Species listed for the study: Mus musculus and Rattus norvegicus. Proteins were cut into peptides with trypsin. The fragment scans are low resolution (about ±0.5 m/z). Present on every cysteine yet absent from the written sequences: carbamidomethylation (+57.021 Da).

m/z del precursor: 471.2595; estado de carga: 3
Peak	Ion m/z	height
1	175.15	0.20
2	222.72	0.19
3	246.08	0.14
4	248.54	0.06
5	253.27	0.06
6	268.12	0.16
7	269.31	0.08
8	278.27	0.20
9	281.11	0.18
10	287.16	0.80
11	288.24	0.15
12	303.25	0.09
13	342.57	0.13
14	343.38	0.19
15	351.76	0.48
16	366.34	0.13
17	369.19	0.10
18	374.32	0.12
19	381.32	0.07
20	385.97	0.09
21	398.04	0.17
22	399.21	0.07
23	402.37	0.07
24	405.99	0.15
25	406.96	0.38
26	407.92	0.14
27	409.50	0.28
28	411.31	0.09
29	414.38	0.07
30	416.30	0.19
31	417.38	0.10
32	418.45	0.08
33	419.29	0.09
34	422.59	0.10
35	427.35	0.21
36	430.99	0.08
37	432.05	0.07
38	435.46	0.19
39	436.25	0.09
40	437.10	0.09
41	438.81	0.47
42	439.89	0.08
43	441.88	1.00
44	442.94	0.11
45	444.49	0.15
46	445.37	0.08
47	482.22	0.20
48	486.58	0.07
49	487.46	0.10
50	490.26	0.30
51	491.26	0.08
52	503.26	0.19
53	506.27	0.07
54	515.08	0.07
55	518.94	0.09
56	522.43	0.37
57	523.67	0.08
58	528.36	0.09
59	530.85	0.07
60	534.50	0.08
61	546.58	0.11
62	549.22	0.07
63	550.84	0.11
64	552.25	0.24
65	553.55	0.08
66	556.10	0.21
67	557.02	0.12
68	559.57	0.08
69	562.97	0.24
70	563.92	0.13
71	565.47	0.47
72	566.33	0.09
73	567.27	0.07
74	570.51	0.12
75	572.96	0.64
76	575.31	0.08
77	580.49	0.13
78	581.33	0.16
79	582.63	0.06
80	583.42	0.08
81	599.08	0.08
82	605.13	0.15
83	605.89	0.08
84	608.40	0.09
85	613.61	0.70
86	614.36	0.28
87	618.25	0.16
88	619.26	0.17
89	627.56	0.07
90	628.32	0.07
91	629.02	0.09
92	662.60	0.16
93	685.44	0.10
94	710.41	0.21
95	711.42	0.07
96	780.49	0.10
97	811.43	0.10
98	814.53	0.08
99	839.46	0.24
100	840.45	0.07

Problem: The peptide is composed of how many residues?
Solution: Peptide length = 11 residues.

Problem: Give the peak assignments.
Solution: 175.15 (y1); 268.12 (b2); 287.16 (y4++); 288.24 (y2); 351.76 (y5++); 369.19 (b3); 416.30 (y6++); 482.22 (b4); 522.43 (y8++); 562.97 (b9++); 572.96 (y9++); 581.33 (b5); 710.41 (b6); 711.42 (b6 iso1); 839.46 (b7); 840.45 (b7 iso1)

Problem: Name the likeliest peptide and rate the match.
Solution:
1. [-17.0265]-QRTLVEEERLR [0.99]

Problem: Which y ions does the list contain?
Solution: y1, y2, y4, y5, y6, y8 and y9.

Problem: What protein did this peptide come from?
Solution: SRC kinase signaling inhibitor 1 (Srcin1, Q9QWI6, Mus musculus), residues 778 to 788; the same sequence is also encoded elsewhere (other genes: 1).

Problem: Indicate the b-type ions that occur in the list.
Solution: b2, b3, b4, b5, b6, b7 and b9.